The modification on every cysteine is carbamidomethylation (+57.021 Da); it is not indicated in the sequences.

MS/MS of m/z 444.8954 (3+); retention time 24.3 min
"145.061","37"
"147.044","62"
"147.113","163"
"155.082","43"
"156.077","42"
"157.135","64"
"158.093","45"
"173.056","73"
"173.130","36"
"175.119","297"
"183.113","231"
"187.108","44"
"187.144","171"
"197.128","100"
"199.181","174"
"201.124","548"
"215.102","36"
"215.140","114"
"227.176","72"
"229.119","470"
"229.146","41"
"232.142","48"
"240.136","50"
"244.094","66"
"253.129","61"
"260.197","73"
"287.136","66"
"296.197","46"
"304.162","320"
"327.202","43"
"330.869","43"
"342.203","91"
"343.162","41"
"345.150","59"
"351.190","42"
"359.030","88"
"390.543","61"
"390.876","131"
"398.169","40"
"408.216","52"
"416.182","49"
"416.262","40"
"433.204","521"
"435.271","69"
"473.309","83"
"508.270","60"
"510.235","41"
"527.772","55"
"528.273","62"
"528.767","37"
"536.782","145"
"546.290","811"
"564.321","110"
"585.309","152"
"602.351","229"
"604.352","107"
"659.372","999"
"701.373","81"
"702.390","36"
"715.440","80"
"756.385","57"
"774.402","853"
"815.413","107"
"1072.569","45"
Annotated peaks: 175.119 is y1 +R, 435.271 is y3 +FL, 564.321 is y4 +E, 701.373 is y5 +H, 351.190 is y5 2+, 815.413 is y6 +N, 408.216 is y6 2+, 508.270 is y8 2+ +SI, 1072.569 is y9 +G, 536.782 is y9 2+, 585.309 is y10 2+ +P, 390.543 is y10 3+, 158.093 is y1-NH3, 527.772 is y9-H2O 2+, 528.273 is y9-NH3 2+
Peptide call: YPGSINHEFLR
Match confidence: 0.90
Mods: none
Molecular formula: C61H89N17O17
Monoisotopic mass: 1331.6622 Da
Precursor mass error: +1.6 ppm
Cleavages seen: 8 of 10
Precursor neutral mass: 1331.664 Da
Order taken from the database: S4-I5, F9-L10

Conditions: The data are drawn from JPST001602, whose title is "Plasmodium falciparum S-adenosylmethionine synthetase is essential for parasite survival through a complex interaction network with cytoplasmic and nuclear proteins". Sample details: organism: Plasmodium falciparum; strain: NF54; extract: streptavidin pull-down of biotinylated proteins; method: nanoLC-MS/MS Orbitrap Exploris 480 DDA positive mode. The enzyme used for digestion was trypsin. Tandem mass spectra were obtained by HCD.